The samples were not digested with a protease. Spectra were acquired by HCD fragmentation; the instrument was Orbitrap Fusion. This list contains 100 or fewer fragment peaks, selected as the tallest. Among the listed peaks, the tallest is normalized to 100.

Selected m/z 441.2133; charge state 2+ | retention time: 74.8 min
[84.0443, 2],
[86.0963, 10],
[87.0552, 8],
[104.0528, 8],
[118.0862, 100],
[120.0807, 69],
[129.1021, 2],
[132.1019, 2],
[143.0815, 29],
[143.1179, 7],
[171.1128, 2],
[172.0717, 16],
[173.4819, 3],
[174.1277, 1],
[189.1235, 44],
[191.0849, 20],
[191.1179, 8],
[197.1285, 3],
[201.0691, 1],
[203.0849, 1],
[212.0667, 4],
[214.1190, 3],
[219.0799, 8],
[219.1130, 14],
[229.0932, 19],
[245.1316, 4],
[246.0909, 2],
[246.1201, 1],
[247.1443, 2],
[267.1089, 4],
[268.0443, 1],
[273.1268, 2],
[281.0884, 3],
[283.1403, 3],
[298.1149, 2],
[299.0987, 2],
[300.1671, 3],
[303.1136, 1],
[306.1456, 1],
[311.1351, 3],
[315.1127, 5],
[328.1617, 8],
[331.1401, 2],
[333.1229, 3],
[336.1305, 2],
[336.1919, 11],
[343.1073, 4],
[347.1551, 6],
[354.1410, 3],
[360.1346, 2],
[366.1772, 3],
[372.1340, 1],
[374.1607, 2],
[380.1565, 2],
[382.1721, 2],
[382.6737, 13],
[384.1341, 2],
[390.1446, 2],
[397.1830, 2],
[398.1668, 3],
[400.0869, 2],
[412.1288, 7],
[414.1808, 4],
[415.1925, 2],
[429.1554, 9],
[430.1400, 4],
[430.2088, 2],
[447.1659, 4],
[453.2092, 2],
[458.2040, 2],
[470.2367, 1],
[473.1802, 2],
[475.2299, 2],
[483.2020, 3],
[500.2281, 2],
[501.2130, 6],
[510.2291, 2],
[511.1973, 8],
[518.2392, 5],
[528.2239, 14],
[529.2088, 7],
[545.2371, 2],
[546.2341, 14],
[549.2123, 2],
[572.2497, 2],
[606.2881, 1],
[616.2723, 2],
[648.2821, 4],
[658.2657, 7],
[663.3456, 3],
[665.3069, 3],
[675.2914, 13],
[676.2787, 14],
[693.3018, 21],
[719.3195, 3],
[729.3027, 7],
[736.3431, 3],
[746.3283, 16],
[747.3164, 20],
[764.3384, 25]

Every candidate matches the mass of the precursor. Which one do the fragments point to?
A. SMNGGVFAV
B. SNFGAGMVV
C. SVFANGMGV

SMNGGVFAV, choice A. Number of matched b and y ions: 11 for A, 2 for B and 3 for C.

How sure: 99%
Fragment matches:
* 118.09 = y1
* 189.12 = y2
* 336.19 = y3
* 663.35 = y7
* 219.08 = b2
* 333.12 = b3
* 390.14 = b4
* 447.17 = b5
* 546.23 = b6
* 693.30 = b7
* 764.34 = b8
* 171.11 = y2-18
* 201.07 = b2-18
* 315.11 = b3-18
* 372.13 = b4-18
* 429.16 = b5-18
* 430.14 = b5-17
* 528.22 = b6-18
* 529.21 = b6-17
* 675.29 = b7-18
* 676.28 = b7-17
* 746.33 = b8-18
* 747.32 = b8-17
* 191.08 = a2
* 518.24 = a6
* 665.31 = a7
* 736.34 = a8
* 172.07 = int(NG)
* 191.12 = int(FA-28)
* 214.12 = int(GGV)
* 219.11 = int(FA)
* 229.09 = int(NGG)
* 246.09 = int(MN)
* 247.14 = int(VF)
* 303.11 = int(MNG)
* 328.16 = int(NGGV)
* 360.13 = int(MNGG)
* 87.06 = immonium N
* 104.05 = immonium M
* 120.08 = immonium F